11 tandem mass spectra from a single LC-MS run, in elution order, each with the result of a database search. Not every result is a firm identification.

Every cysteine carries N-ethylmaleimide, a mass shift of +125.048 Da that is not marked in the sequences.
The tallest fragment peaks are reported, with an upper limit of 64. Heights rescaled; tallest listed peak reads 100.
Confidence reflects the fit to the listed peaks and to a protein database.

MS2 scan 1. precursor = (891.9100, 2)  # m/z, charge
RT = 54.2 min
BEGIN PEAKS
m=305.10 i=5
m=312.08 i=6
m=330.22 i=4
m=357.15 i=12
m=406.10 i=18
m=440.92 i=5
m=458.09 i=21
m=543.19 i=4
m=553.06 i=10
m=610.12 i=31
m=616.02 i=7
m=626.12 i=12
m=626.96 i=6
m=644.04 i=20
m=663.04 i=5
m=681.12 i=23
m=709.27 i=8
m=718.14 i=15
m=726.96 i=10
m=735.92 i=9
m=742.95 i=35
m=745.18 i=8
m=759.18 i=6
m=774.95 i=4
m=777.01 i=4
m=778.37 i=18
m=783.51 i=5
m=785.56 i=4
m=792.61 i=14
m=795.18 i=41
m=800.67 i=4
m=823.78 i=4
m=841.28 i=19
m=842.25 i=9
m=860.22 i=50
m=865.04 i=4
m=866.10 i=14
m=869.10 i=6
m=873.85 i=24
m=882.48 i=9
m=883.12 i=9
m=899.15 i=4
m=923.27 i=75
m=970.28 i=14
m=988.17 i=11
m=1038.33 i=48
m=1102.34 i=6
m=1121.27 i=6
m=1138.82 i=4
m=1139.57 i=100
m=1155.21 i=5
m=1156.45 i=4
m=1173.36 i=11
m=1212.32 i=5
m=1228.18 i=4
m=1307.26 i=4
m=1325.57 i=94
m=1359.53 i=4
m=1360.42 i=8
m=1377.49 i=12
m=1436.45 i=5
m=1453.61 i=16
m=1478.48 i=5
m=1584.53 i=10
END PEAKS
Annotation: y3+ = 305.10, b3-H2O+ = 312.08, b3+ = 330.22, y4+ = 406.10, b4-NH3+ = 440.92, b4+ = 458.09, y5+ = 553.06, y6+ = 610.12, a5+ = 616.02, b5-H2O+ = 626.12, b5-H2O+ isotope = 626.96, b5+ = 644.04, y7+ = 681.12, b6-H2O+ or y14++ = 726.96, b6+ = 745.18, y8-NH3+ = 778.37, y15++ = 792.61, y8+ = 795.18, y16++ = 841.28, b7+ = 860.22, y9+ = 866.10, b8-H2O+ = 899.15, y10+ = 923.27, b9-H2O+ = 970.28, b9+ = 988.17, y11+ = 1038.33, b10+ = 1102.34, y12-H2O+ = 1121.27, y12+ = 1139.57, b11-H2O+ = 1155.21, b11+ = 1173.36, b12-H2O+ = 1212.32, y13+ = 1325.57, b13-H2O+ = 1359.53, b13-NH3+ = 1360.42, b13+ = 1377.49, y14-NH3+ = 1436.45, y14+ = 1453.61, b14+ = 1478.48, y15+ = 1584.53
Likeliest peptide: TPMQWTDGANAGFTTGK
Confidence: 99%
Molecular formula: C77H115N21O26S; Precursor error: +0.7 ppm

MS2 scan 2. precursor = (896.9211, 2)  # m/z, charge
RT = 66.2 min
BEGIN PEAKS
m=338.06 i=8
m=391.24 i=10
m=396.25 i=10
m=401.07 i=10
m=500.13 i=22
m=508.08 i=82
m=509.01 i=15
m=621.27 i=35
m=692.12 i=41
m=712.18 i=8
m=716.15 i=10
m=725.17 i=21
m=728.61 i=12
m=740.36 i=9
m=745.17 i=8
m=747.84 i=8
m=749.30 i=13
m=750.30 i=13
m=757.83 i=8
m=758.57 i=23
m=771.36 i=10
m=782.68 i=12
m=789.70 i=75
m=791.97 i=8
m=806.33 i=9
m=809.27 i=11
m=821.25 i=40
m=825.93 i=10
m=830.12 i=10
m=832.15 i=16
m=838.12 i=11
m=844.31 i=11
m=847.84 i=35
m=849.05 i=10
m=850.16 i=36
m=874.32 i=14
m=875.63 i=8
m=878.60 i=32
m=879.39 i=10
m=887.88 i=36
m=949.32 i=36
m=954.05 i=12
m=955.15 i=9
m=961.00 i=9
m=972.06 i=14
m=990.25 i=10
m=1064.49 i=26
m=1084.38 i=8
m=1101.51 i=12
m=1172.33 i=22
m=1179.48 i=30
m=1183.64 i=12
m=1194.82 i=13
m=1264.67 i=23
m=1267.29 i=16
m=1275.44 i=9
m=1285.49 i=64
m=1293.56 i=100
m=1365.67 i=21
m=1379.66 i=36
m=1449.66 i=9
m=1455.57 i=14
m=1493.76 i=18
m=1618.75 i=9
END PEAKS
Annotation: y2+ = 338.06, b4+ = 401.07, b5+ = 500.13, y4+ = 508.08, y4+ isotope = 509.01, y5+ = 621.27, y6+ = 692.12, b7-NH3+ = 712.18, y14++ = 725.17, y15++ = 789.70, y7+ = 821.25, b8+ = 844.31, parent-H2O++ = 887.88, y9+ = 949.32, y10+ = 1064.49, b11-NH3+ = 1084.38, b12+ = 1172.33, y11+ = 1179.48, b13+ = 1285.49, y12+ = 1293.56, y14+ = 1449.66, b15+ = 1455.57, b16+ = 1618.75
Likeliest peptide: DVEGVNDN[Deamidated]GAEAIGLYR
Confidence: 99%
Molecular formula: C75H117N21O30; Precursor error: +0.1 ppm

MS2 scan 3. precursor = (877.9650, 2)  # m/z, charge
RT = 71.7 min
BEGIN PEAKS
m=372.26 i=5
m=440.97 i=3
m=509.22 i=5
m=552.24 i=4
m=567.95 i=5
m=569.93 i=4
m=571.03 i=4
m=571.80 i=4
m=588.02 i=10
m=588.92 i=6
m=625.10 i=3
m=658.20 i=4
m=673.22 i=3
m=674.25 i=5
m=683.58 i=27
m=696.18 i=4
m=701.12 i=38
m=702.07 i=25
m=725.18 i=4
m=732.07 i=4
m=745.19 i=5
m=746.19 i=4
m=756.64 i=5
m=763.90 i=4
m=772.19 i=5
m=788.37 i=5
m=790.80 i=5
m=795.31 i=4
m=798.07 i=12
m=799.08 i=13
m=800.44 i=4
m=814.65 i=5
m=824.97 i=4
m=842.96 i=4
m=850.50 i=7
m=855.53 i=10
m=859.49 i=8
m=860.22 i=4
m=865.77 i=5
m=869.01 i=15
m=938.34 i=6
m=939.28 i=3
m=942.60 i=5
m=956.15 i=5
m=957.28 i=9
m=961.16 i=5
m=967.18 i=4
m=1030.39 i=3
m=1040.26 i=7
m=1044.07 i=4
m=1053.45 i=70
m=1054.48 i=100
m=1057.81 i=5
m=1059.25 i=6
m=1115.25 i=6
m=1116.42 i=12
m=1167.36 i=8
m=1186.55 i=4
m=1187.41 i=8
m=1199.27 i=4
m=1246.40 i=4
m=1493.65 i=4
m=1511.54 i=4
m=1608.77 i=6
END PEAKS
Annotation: y4-NH3+ = 440.97, b5+ = 588.02, b6+ = 701.12, b7+ or y8+ = 798.07, y11+ = 1053.45, b12+ = 1167.36, y15-H2O+ = 1493.65, y15+ = 1511.54
Likeliest peptide: LEETDIPSAGPGELVVK isolated at M+1
Confidence: 98%
Molecular formula: C77H128N18O28

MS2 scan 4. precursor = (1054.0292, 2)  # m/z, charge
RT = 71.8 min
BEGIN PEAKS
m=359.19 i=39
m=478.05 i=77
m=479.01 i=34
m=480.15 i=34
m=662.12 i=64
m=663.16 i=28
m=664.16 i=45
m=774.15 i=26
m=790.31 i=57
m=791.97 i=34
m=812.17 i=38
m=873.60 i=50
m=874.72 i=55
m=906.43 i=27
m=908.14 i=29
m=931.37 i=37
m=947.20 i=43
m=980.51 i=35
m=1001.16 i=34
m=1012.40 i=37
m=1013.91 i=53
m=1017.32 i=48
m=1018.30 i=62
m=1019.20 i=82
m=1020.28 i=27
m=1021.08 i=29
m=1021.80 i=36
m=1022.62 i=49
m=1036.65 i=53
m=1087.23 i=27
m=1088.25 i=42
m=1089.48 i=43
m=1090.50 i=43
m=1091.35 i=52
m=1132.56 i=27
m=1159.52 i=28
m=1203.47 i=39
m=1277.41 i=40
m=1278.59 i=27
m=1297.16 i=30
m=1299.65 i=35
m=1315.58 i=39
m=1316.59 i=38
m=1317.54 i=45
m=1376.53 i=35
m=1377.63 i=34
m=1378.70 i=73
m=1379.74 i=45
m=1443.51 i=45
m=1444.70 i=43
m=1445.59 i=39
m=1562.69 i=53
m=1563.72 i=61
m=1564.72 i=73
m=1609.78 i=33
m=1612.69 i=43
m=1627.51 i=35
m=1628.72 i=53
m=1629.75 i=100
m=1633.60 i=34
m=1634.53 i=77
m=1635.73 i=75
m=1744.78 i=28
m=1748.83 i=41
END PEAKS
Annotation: none
Likeliest peptide: no reliable match

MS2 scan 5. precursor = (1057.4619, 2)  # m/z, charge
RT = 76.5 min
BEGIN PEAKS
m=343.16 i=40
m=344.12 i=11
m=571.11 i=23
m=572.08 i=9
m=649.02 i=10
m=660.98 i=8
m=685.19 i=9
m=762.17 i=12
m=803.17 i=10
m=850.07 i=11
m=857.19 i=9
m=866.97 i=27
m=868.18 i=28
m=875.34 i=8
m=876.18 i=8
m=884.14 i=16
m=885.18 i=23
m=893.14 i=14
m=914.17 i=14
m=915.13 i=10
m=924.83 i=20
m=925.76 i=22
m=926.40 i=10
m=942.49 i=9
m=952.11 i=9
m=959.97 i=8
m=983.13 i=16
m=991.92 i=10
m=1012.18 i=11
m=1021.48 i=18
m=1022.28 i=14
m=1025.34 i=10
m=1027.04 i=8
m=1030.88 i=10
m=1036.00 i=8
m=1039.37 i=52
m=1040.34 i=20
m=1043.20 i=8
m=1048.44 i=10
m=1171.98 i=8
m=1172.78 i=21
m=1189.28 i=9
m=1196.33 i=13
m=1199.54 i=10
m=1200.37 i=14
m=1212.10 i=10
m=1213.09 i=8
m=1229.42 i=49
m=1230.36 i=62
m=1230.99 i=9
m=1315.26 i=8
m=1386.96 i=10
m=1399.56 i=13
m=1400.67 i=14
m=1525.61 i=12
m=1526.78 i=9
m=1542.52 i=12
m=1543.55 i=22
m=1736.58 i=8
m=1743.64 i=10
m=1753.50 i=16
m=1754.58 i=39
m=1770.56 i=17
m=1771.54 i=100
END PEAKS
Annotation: y3+ or a3+ = 343.16, y5+ = 571.11, y6+ = 685.19, a8+ = 857.19, b8-NH3+ = 868.18, b8+ = 885.18, y8+ = 914.17, y8+ isotope = 915.13, b9+ = 942.49, y9-H2O+ = 1025.34, y9+ = 1043.20, parent-H2O++ = 1048.44, b11+ = 1200.37, y11+ = 1229.42, b12+ = 1315.26, y13+ = 1399.56, y13+ isotope = 1400.67, b14-H2O+ = 1525.61, b14-H2O+ isotope = 1526.78, b14+ = 1543.55, y16+ = 1743.64, b16-H2O+ = 1753.50, b16-NH3+ = 1754.58, b16+ = 1771.54
Likeliest peptide: EIQDNN[Deamidated]GIGEEDNNPMPNI
Confidence: 70%
Runners-up: EIQDN[Deamidated]NGIGEEDNNPMPNI - 15%

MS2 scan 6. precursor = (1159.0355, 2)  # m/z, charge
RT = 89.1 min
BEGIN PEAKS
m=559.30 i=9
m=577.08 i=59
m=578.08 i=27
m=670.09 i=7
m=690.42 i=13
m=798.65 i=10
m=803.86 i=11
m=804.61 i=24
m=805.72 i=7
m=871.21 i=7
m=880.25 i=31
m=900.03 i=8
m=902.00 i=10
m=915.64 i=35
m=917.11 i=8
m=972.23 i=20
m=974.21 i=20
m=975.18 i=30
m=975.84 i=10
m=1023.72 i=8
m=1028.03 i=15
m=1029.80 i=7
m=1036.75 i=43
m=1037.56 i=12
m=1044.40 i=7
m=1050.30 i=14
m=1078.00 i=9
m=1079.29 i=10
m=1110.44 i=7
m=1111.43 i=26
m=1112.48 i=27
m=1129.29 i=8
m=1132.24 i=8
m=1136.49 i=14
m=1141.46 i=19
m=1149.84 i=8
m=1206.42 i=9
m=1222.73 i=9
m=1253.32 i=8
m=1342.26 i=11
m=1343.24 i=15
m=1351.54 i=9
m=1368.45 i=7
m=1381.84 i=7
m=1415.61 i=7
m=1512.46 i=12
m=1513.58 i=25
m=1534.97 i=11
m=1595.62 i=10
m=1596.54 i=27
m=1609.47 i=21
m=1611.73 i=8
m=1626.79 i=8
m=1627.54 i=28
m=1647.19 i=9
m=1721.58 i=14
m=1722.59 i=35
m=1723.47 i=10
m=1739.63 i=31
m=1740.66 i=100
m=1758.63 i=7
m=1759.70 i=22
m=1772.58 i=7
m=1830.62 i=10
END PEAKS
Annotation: y5+ = 577.08, y5+ isotope = 578.08, y6+ = 690.42, y13++ = 798.65, y14++ = 880.25, y15++ = 915.64, y9+ = 974.21, y17-H2O++ = 1028.03, y17++ = 1036.75, a8+ or b17++ = 1050.30, y10+ = 1111.43, parent-H2O++ = 1149.84, b9+ = 1206.42, b10+ = 1343.24, y12-NH3+ = 1351.54, y12+ = 1368.45, b12+ = 1513.58, y13+ = 1596.54, b13-H2O+ = 1609.47, b13+ = 1627.54, b14-H2O+ = 1722.59, b14-H2O+ isotope = 1723.47, b14+ = 1740.66, y14+ = 1759.70, y15+ = 1830.62
Likeliest peptide: EDEIAYCQ[Deamidated]QHGINLPFDAK
Confidence: 40%
Runners-up: EDEIAYCQQ[Deamidated]HGINLPFDAK - 35%; EDEIAYCQQHGINLPFDAK isolated at M+1 - 15%
The 1 Da shift has two readings: isotope or deamidation.

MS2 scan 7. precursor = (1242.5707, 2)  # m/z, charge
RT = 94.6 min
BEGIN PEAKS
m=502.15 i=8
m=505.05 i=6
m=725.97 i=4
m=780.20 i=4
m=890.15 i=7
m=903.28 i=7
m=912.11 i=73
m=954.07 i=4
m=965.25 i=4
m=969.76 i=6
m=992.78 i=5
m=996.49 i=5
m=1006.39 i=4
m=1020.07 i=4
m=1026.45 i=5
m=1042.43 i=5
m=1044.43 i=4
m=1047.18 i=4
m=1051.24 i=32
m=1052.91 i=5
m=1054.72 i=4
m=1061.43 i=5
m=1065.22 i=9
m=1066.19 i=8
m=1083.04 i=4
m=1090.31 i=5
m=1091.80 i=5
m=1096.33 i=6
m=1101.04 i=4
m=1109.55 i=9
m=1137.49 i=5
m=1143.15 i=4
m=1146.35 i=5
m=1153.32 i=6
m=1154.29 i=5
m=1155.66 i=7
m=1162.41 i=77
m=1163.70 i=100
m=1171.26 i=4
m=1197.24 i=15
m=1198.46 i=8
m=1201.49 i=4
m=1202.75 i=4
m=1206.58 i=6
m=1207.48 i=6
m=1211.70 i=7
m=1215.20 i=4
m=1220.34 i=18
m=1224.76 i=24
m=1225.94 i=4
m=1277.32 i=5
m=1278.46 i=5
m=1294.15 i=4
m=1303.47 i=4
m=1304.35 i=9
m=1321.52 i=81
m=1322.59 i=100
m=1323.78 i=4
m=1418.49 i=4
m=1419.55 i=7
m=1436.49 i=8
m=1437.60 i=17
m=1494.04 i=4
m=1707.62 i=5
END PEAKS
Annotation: y14++ = 912.11, y16++ = 1051.24, y8+ = 1153.32, y8+ isotope = 1154.29, b10+ = 1162.41, y18++ = 1163.70, y9-H2O+ = 1206.58, y9-NH3+ = 1207.48, y9+ = 1224.76, y9+ isotope = 1225.94, y10-H2O+ = 1303.47, y10-NH3+ = 1304.35, y10+ = 1321.52, y11-H2O+ = 1418.49, y11-NH3+ = 1419.55, y11+ = 1436.49
Likeliest peptide: GVPEYDVMRDPATYYTTYWR isolated at M+1
Confidence: 99%
Molecular formula: C114H159N27O34S

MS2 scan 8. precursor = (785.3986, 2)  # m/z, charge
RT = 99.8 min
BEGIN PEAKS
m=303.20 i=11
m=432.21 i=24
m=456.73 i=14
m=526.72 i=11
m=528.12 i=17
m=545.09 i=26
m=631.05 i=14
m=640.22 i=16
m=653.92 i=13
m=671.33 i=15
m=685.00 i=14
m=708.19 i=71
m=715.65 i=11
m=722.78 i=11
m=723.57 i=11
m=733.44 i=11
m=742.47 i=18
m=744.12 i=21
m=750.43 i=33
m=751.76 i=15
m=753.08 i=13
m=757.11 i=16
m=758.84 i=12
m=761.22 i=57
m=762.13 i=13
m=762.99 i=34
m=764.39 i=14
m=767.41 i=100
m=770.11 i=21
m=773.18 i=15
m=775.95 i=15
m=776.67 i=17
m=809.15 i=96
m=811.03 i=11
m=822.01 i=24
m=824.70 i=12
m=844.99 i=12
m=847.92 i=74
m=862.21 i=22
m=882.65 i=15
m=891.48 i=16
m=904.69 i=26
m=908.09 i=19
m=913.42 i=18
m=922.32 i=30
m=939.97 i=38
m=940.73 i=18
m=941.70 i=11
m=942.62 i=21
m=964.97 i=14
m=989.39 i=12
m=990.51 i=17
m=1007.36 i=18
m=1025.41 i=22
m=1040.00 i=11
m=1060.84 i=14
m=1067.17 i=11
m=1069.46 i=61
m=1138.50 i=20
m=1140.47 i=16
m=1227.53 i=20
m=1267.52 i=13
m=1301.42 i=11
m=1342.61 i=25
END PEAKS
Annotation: y2+ = 303.20, y3+ = 432.21, y4-NH3+ = 528.12, y4+ = 545.09, b6-NH3+ = 631.05, y5+ = 708.19, b7+ = 761.22, b7+ isotope = 762.13, y6+ = 809.15, b8+ = 862.21, y7+ = 922.32, b9-H2O+ = 1007.36, b9+ = 1025.41, y8+ = 1069.46, b10+ = 1138.50, y9+ = 1140.47, y10+ = 1227.53, b11+ = 1267.52, y11+ = 1342.61
Likeliest peptide: NIDSAFITYLEQR
Confidence: 99%
Molecular formula: C70H108N18O23; Precursor error: -0.5 ppm; Specificity: one end was not made by the enzyme

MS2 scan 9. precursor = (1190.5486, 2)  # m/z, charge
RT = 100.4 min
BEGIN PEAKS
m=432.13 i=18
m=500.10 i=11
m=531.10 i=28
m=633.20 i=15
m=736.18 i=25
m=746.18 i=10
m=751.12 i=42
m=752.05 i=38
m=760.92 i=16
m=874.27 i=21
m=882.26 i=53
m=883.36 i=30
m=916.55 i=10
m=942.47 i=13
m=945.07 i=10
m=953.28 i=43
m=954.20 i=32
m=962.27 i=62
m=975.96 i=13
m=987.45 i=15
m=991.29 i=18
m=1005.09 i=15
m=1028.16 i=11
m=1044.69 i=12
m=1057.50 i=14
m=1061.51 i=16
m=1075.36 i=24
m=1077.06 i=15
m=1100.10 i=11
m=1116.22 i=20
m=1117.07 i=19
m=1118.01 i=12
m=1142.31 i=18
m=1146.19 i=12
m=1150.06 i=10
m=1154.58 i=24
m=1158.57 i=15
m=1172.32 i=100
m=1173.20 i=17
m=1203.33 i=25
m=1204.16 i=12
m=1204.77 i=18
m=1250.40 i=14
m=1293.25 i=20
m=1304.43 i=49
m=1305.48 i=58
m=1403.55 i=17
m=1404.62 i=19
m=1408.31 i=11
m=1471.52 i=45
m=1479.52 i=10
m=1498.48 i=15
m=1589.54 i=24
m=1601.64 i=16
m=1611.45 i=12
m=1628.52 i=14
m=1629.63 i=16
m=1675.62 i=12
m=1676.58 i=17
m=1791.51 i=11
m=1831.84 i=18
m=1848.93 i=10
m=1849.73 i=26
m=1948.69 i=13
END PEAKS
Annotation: y3+ = 432.13, y4+ = 531.10, y6+ = 751.12, y7+ = 882.26, y7+ isotope = 883.36, y8+ = 953.28, y8+ isotope = 954.20, y19++ = 1061.51, b11+ = 1075.36, y9+ = 1116.22, y10+ = 1203.33, y10+ isotope = 1204.16, y11+ = 1304.43, y12+ = 1403.55, b15-H2O+ = 1479.52, b16-NH3+ = 1611.45, b16+ = 1628.52, b16+ isotope = 1629.63, y15+ = 1675.62
Likeliest peptide: GSLISMDSGQVTSYAMGYVQER isolated at M+1
Confidence: 99%
Molecular formula: C100H159N27O36S2

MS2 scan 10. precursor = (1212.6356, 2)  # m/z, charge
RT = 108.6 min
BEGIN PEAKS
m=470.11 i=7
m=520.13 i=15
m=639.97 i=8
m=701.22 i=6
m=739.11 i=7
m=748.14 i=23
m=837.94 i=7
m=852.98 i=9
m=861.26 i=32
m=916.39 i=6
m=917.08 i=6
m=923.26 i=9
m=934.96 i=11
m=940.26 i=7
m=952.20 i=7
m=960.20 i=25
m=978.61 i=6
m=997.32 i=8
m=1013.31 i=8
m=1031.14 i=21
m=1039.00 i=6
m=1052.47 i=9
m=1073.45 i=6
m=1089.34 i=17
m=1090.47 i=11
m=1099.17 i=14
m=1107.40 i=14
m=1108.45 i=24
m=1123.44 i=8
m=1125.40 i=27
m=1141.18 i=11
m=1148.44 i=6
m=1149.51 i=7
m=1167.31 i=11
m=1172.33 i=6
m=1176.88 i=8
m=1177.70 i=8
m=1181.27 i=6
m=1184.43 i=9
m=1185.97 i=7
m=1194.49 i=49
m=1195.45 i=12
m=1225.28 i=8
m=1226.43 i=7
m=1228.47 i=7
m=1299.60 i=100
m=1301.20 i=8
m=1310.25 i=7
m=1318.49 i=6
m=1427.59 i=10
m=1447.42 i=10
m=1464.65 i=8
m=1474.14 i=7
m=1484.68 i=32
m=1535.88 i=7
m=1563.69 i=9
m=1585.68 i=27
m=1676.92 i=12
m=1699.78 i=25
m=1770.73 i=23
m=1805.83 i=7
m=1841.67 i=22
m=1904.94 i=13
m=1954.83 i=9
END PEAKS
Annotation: b4+ = 470.11, y4+ = 520.13, y6+ = 748.14, y7+ = 861.26, b9-NH3+ = 923.26, b9+ = 940.26, y8+ = 960.20, b10+ = 997.32, y9+ = 1089.34, y9+ isotope = 1090.47, y20++ = 1099.17, b11-H2O+ = 1107.40, b11-NH3+ = 1108.45, b11+ = 1125.40, y10-H2O+ = 1184.43, a12+ = 1194.49, y11+ = 1299.60, b13-NH3+ = 1318.49, y12+ = 1427.59, b14+ = 1464.65, y13+ = 1484.68, b15+ = 1563.69, y14+ = 1585.68, b16+ = 1676.92, y15+ = 1699.78, y16+ = 1770.73, b17+ = 1805.83, y17+ = 1841.67, b18+ = 1904.94, y18+ = 1954.83
Likeliest peptide: LNEILAANTGQPIEVIQ[Deamidated]VDTER
Confidence: 98%
Molecular formula: C104H174N28O38; Precursor error: +0.9 ppm

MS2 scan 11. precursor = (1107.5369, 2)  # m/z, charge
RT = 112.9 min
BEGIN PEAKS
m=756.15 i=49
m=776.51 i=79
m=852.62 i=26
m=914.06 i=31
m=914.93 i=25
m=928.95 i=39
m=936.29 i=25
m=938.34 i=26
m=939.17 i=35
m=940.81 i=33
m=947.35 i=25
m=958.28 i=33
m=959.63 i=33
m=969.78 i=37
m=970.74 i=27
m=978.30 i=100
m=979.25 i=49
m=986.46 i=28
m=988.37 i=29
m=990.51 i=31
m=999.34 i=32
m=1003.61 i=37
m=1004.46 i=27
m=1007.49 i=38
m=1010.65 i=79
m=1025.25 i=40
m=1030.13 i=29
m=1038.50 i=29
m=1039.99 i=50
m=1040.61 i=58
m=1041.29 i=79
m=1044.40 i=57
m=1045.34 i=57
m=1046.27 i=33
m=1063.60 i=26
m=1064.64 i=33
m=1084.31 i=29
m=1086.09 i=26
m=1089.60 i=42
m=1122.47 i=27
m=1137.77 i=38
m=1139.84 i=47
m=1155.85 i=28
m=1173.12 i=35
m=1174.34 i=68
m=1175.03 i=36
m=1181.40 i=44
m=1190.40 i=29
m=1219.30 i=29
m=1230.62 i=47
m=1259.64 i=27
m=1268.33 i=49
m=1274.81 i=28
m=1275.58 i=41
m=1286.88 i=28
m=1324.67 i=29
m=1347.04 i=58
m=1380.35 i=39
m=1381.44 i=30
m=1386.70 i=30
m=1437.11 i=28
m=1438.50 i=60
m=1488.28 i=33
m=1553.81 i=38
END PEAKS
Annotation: y5+ or b7+ = 776.51, y7+ = 1040.61, y8+ = 1139.84, b11-H2O+ = 1155.85, b12+ = 1274.81
Likeliest peptide: AVLETDFGLQVTYDWNWR isolated at M+1
Confidence: 35%
Runners-up: AVLETDFGLQ[Deamidated]VTYDWNWR - 10%
The 1 Da shift has two readings: isotope or deamidation.

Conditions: The digest was prepared with trypsin. MS2 spectra: CID, acquired on Orbitrap Fusion Lumos. Fragment tolerance: 0.5 m/z.